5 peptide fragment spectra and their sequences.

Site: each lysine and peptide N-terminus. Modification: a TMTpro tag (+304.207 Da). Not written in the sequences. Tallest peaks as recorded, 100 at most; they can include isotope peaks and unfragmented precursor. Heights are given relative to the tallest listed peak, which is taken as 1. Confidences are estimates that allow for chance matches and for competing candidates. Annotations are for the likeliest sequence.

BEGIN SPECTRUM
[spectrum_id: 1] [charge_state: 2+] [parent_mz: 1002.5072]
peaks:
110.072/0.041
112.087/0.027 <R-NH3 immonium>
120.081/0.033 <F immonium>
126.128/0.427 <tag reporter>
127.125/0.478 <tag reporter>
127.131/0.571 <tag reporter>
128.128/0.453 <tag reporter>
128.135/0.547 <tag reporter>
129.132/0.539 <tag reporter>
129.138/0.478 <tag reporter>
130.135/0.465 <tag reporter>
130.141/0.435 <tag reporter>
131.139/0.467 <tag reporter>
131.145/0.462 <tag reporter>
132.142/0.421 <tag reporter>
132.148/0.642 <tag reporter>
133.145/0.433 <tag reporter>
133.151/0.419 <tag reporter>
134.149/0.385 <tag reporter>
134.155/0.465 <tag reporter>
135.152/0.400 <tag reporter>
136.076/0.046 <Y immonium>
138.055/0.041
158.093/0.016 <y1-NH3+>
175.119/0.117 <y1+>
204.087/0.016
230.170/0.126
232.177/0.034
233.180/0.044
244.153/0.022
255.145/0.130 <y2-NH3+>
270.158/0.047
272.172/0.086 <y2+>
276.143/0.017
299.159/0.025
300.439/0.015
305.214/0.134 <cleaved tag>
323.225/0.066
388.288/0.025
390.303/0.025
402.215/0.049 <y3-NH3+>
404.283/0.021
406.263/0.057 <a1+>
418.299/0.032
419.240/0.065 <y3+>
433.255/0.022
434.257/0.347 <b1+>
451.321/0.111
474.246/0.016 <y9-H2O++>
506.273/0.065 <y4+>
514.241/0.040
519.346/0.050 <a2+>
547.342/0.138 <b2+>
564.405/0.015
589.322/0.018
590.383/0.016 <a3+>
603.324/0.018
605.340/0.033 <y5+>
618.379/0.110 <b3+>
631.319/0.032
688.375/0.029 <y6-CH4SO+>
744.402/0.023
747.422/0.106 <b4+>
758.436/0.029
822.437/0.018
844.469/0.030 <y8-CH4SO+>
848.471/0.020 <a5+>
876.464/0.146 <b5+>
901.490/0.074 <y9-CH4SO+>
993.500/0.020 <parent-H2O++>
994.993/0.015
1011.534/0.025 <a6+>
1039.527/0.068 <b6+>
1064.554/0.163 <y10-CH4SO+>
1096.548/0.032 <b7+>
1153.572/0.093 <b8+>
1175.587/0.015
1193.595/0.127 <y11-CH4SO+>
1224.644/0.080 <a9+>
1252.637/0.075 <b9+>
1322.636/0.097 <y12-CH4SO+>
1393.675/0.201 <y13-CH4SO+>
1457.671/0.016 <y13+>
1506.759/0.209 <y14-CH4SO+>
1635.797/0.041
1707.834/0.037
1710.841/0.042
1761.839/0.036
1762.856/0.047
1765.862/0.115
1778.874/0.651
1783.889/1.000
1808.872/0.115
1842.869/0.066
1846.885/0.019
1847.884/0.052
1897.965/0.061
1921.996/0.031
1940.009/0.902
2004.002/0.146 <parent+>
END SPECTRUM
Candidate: EIAEEYGGVM[Oxidation]VSFPR (prob. 99%)
Cleavages seen: 14 of 14
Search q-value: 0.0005
From protein: Vigilin (HDLBP, Q00341)
Residues whose order the peaks leave open: none

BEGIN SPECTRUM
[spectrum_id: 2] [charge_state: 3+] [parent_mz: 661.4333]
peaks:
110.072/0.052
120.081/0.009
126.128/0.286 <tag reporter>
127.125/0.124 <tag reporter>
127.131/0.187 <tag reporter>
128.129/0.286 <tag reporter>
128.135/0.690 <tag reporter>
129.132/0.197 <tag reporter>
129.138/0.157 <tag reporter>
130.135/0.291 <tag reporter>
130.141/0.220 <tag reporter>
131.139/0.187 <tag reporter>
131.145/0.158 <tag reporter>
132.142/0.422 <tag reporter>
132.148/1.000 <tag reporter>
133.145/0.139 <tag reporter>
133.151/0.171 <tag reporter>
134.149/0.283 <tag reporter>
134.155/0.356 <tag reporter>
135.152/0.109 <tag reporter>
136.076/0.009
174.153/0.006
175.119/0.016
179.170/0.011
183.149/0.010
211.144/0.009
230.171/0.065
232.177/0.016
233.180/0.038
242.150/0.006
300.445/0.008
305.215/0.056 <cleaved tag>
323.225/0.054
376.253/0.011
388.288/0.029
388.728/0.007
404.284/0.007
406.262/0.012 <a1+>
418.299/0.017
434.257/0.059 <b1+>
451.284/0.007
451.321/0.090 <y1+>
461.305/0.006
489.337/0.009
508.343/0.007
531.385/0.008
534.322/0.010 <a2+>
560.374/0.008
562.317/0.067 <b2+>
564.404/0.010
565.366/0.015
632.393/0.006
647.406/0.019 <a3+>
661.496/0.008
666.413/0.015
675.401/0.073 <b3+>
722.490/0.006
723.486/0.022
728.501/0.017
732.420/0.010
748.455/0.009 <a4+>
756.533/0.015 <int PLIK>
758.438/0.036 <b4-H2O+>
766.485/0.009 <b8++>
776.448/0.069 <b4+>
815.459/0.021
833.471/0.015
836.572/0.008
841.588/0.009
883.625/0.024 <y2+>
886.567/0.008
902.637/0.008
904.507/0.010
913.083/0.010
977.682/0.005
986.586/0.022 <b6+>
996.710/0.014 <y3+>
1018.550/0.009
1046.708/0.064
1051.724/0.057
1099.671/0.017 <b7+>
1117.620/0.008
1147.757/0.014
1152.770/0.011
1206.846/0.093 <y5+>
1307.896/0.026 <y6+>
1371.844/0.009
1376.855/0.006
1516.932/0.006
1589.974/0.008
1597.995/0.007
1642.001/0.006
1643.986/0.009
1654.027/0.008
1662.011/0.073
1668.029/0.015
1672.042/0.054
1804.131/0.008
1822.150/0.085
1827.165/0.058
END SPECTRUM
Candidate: EQLTPLIKK (prob. 99%)
Cleavages seen: 7 of 8
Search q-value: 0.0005
From protein: Apolipoprotein A-II (APOA2, P02652)
Residues whose order the peaks leave open: P5-L6

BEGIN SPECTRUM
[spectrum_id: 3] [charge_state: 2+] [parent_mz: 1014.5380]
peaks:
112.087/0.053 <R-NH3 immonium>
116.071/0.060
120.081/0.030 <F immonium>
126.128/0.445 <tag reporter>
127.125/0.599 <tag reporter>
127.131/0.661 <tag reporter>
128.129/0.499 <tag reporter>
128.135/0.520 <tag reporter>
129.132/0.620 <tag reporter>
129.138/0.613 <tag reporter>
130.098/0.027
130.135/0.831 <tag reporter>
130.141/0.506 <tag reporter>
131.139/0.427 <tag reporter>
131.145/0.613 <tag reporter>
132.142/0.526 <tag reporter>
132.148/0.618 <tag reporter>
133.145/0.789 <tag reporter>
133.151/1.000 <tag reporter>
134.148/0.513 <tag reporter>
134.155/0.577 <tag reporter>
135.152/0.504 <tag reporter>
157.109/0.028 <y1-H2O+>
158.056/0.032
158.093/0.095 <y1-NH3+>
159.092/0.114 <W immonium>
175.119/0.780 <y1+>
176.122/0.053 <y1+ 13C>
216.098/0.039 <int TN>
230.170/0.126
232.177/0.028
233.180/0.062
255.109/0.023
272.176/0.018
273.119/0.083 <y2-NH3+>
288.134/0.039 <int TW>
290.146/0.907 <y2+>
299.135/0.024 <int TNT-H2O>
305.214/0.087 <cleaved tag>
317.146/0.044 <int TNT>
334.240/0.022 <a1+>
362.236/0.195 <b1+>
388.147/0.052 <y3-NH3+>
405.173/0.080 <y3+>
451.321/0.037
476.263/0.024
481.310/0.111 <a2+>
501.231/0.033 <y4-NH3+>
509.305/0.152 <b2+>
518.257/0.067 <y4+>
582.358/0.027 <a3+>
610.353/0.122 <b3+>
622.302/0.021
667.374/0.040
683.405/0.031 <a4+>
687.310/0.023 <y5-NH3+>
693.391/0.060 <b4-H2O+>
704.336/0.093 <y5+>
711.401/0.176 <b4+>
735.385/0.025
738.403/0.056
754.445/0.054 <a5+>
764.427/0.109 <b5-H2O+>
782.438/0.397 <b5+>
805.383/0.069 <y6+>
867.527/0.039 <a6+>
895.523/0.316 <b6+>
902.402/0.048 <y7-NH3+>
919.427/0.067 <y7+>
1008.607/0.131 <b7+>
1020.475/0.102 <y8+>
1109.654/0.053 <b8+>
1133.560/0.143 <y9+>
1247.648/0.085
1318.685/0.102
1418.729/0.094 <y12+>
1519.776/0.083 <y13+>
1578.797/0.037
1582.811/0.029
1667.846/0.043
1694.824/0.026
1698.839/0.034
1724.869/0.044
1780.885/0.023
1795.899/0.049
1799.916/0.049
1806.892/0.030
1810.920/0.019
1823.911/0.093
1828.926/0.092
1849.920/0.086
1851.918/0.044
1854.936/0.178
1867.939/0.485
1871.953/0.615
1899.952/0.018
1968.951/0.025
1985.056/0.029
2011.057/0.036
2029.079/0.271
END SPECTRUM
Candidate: GFTTAILTNTWLDDR (prob. 99%)
Cleavages seen: 14 of 14
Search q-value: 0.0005
From protein: Bifunctional epoxide hydrolase 2 (EPHX2, P34913)
Residues whose order the peaks leave open: none

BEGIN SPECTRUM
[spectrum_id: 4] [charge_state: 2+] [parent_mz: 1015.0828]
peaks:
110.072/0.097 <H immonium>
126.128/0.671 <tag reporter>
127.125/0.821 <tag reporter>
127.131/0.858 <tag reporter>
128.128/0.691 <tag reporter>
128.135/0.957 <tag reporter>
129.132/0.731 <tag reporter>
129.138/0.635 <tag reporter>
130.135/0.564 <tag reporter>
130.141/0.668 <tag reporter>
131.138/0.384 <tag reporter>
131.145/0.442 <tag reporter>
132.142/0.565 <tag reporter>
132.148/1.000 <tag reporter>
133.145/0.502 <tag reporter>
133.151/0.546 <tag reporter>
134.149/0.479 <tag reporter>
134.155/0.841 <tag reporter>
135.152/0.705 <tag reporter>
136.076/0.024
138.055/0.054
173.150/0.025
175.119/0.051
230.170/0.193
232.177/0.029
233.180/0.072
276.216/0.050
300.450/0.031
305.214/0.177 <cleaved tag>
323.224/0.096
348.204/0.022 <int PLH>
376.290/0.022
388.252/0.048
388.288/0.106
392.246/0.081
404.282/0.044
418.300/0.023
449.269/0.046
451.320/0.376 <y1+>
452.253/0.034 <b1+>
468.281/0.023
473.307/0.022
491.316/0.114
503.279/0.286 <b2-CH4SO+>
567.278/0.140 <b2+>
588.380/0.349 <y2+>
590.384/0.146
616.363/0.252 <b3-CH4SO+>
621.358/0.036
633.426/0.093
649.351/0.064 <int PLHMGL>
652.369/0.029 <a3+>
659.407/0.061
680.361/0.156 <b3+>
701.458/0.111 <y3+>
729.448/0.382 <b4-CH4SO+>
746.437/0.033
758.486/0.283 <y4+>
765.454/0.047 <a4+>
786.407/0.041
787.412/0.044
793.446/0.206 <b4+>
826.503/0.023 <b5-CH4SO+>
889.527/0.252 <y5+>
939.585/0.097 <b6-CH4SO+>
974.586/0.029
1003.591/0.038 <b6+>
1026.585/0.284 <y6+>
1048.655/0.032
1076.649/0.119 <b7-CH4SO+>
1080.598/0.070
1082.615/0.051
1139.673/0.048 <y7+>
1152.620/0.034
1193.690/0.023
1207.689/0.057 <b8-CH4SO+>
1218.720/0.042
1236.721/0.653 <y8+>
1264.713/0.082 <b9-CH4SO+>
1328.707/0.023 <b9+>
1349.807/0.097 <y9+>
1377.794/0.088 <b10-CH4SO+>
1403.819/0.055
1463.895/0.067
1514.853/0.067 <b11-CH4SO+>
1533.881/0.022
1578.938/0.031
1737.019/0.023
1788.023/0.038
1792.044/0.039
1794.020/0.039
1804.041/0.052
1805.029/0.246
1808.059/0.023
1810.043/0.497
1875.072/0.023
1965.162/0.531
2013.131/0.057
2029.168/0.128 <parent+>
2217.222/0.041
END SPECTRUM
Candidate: M[Oxidation]DLLPLHMGLHK (prob. 99%)
Cleavages seen: 11 of 11
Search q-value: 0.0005
From protein: Protein-glutamine gamma-glutamyltransferase 2 (TGM2, P21980)
Residues whose order the peaks leave open: none

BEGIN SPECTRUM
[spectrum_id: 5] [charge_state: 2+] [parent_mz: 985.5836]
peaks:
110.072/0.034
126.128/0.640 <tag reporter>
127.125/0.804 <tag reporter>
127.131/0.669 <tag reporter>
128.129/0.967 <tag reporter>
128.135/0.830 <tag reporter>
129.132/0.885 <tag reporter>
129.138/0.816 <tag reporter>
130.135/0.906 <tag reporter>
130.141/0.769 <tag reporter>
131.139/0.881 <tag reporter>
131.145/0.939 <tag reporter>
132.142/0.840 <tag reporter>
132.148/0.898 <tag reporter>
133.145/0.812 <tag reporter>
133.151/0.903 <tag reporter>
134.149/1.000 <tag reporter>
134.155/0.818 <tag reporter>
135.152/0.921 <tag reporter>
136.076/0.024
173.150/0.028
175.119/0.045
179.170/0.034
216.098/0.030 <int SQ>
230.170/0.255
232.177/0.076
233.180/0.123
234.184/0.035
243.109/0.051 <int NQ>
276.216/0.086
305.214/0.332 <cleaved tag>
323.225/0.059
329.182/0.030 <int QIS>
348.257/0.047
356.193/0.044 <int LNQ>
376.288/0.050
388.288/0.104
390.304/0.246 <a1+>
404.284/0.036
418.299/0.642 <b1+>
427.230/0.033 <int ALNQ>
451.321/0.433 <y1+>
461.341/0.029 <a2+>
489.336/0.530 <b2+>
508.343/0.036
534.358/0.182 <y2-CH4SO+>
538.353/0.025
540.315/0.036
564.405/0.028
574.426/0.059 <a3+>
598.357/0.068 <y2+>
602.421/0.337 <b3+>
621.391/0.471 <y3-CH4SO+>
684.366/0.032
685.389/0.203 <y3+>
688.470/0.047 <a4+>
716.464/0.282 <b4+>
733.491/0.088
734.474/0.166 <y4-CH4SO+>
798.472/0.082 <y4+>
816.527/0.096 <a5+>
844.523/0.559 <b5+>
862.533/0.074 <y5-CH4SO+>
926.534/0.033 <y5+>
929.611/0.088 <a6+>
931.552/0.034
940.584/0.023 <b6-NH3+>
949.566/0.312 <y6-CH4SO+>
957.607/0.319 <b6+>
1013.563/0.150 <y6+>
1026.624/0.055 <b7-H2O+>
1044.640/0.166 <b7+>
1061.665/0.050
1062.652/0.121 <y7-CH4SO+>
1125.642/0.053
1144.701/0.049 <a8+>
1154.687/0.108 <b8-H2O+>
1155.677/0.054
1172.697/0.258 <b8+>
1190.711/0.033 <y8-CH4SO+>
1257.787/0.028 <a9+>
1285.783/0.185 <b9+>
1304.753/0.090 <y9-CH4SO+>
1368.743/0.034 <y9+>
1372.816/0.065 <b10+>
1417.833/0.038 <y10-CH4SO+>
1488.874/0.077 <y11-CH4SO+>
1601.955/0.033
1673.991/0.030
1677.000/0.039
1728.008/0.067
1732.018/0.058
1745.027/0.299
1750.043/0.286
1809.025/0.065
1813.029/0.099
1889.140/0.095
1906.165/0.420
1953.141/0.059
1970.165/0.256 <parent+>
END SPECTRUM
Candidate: LALNQISQISM[Oxidation]K (prob. 99%)
Cleavages seen: 11 of 11
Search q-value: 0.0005
From protein: Ribosome-recycling factor, mitochondrial (MRRF, Q96E11)
Residues whose order the peaks leave open: none

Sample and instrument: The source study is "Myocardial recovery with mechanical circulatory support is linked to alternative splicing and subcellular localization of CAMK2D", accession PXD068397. The sample originates from Homo sapiens. The protease here was trypsin. MS instrument: Q Exactive HF-X. Multiply charged fragments may be listed at their singly charged m/z, since the data were charge-deconvoluted.